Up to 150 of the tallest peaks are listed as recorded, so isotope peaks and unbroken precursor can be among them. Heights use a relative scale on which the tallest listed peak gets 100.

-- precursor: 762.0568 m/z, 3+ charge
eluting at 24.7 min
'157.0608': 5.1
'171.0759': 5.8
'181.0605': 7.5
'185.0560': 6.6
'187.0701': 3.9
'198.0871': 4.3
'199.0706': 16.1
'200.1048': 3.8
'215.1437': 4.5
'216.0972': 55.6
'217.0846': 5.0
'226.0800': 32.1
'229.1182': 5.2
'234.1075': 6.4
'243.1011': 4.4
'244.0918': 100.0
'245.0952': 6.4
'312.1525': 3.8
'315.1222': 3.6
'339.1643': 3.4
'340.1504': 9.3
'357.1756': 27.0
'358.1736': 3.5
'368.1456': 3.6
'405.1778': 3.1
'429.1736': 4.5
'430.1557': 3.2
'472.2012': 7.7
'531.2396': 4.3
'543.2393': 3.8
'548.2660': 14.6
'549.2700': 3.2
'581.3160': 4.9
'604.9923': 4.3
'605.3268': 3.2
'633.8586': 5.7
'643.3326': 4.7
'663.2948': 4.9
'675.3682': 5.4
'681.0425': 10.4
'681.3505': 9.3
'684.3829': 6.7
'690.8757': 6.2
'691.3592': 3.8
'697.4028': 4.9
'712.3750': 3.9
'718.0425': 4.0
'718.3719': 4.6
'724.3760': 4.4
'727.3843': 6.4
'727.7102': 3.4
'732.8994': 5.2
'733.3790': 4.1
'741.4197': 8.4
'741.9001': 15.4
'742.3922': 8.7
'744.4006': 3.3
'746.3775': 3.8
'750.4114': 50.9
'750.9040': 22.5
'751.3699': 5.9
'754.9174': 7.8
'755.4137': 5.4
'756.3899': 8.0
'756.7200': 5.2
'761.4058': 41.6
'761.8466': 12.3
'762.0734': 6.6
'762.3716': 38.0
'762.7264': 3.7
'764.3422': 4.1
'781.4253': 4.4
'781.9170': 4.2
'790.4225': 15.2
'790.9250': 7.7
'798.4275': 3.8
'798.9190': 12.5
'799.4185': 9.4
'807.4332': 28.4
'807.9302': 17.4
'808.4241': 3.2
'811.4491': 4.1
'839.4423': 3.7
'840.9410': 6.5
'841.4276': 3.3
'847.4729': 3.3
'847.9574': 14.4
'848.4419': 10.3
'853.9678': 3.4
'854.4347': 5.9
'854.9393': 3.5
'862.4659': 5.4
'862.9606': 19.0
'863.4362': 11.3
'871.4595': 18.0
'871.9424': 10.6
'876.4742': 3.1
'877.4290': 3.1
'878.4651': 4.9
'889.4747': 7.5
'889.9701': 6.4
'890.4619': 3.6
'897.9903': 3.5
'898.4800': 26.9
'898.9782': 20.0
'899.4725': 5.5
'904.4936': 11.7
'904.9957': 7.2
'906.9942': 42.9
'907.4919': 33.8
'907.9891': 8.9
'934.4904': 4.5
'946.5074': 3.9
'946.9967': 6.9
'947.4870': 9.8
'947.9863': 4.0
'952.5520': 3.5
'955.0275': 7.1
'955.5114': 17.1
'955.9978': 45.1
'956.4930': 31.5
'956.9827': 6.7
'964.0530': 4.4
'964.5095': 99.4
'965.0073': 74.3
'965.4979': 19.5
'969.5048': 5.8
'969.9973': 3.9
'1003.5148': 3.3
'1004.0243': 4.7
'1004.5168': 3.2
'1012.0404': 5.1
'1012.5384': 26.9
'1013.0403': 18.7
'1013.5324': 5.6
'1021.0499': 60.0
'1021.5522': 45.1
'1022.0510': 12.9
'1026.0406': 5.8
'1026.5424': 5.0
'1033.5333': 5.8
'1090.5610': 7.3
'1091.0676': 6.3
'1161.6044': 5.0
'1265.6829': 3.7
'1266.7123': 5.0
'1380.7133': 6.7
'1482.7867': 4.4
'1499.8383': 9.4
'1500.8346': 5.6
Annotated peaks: y2 at 234.1075, y5 at 548.2660, y6 at 663.2948, y7 at 764.3422, y8 at 877.4290, y9 at 1033.5333, y10 at 1161.6044, y10^2+ at 581.3160, y13 at 1499.8383, y13^2+ at 750.4114, y14^2+ at 807.4332, y15^2+ at 871.4595, y16^2+ at 906.9942, y17^2+ at 964.5095, y17^3+ at 643.3326, y18^2+ at 1021.0499, b2 at 244.0918, b3 at 357.1756, b4 at 472.2012, b5 at 543.2393, b14^2+ at 811.4491, b18^2+ at 1026.0406, y2-NH3 at 217.0846, y5-NH3 at 531.2396, y13-NH3 at 1482.7867, y13-H2O^2+ at 741.4197, y13-NH3^2+ at 741.9001, y14-H2O^2+ at 798.4275, y14-NH3^2+ at 798.9190, y15-H2O^2+ at 862.4659, y15-NH3^2+ at 862.9606, y16-H2O^2+ at 897.9903, y16-NH3^2+ at 898.4800, y17-NH3^2+ at 955.9978, y18-H2O^2+ at 1012.0404, y18-NH3^2+ at 1012.5384, b2-H2O at 226.0800, b3-H2O at 339.1643, b3-NH3 at 340.1504, a2 at 216.0972, p-NH3^3+ at 756.3899, DA internal at 187.0701, AQ internal at 200.1048, ID internal at 229.1182, DAQN internal at 429.1736, b2 13C at 245.0952, y5 13C at 549.2700, p-NH3^3+ 13C at 756.7200, y14-NH3^2+ 13C at 799.4185, y14^2+ 13C at 807.9302, y16-NH3^2+ 13C at 898.9782, y16-NH3^2+ 13C2 at 899.4725, y16^2+ 13C at 907.4919, y16^2+ 13C2 at 907.9891, y17-NH3^2+ 13C at 956.4930, y17^2+ 13C at 965.0073, y18-NH3^2+ 13C at 1013.0403, y18^2+ 13C at 1021.5522, y18^2+ 13C2 at 1022.0510, b18^2+ 13C at 1026.5424, y13 13C at 1500.8346
Peptide: NEIDAQNPQIKRITDKADTN
Assignment confidence: almost certain
Formula: C94H158N30O36
Monoisotopic mass: 2283.1455 Da
Matched intensity: 64%
Bonds covered: 13 of 19
From protein: Synaptosomal-associated protein 23 (SNAP23, O00161)
Protein's organism: Homo sapiens

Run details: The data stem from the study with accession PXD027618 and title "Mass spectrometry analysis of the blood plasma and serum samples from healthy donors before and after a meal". Sample organism: Homo sapiens. Serum mixed with guanidine hydrochloride; peptides separated from proteins by 10 kDa ultrafiltration; desalted on C18 SPE; nano-LC-MS/MS on Q Exactive HF, label-free. Sample details: material: blood serum; clinical group: healthy; extract: endogenous peptides (below 10 kDa ultrafiltrate, C18 desalted). Enzyme field: none; sample not digested. Spectra were acquired on Q Exactive HF.